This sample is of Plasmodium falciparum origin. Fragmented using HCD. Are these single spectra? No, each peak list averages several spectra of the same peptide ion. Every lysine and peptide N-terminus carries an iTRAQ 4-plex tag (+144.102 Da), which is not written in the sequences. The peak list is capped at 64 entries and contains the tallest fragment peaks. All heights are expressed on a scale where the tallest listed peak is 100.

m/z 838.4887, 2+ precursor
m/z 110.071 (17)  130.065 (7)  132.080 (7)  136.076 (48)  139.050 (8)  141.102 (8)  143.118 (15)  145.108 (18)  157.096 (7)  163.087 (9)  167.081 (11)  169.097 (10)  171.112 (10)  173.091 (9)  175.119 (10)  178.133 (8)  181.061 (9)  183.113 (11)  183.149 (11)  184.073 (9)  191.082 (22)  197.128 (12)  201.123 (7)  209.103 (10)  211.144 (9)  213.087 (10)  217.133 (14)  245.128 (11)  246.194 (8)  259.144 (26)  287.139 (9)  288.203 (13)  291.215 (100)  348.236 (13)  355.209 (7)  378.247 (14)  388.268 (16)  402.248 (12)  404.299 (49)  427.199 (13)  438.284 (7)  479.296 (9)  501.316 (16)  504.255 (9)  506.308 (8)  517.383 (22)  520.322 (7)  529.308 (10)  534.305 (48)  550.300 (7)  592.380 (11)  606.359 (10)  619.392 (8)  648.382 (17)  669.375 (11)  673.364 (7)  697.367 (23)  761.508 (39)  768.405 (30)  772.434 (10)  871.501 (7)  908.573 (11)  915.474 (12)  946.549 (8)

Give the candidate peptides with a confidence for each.
LFEYAFPFLIK
Probability correct: 99%
Other candidates: -

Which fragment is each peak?
136.076 → Y immonium
145.108 → cleaved tag
217.133 → internal FP-CO
245.128 → internal FP
291.215 → y1
404.299 → y2
506.308 → a3
517.383 → y3
534.305 → b3
669.375 → a4
697.367 → b4
761.508 → y5
768.405 → b5
908.573 → y6
915.474 → b6

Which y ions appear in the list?
y1, y2, y3, y5 and y6.